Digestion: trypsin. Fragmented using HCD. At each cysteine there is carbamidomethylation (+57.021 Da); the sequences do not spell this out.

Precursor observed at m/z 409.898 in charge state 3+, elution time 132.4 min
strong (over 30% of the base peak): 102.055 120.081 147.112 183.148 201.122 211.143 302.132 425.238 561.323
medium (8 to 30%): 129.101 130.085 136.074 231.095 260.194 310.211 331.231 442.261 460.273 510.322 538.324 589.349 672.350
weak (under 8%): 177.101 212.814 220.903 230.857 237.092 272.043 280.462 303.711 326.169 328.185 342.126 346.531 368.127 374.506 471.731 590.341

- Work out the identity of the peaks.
  b4 (425.24); y1 (147.11); imm. E (102.06); y5 (561.32); b2 (211.14); a2 (183.15); internal TEA (302.13); y1-H2O (129.10); y3 (331.23); y6-H2O (672.35); y1-NH3 (130.09); y2 (260.19); b5 (538.32); b3 (310.21); y4-H2O (442.26); internal ET (231.10); y4 (460.27); internal LVD (328.19)

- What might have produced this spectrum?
  PLVDIETEALK (confidence 99%)

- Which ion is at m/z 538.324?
  The ion observed at m/z 538.324 is b5. It represents the first 5 residues (PLVDI), charge 1+.

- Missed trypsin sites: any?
  None.

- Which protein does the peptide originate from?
  Lipoamide acyltransferase component of branched-chain alpha-keto acid dehydrogenase complex, mitochondrial (DBT, P11182), residues 134 to 144.

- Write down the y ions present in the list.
  y1, y2, y3, y4 and y5.